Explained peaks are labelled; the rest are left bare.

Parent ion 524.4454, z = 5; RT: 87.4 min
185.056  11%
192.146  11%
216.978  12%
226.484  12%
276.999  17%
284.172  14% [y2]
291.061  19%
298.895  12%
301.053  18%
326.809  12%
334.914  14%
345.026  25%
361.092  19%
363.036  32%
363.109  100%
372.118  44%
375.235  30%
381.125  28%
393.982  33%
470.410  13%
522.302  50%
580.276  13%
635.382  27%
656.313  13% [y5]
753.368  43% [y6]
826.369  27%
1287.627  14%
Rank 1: GDGNAFNLKDDWGFSIQPADWHK, 60%
Measured neutral mass: 2617.191 Da

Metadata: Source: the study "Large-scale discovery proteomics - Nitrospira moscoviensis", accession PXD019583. The sample was sourced from Nitrospira moscoviensis. Conditions of this sample: run type: fraction series; strain: M-1; genome: NZ_CP011801.1; material: cells; medium: NOB mineral salts medium with nitrite; setting: membrane bioreactor, steady state; extract: soluble protein fraction, high pH reversed-phase fractionated; fraction: high pH fraction 7. Digestion protease: trypsin. Instrument | Q Exactive.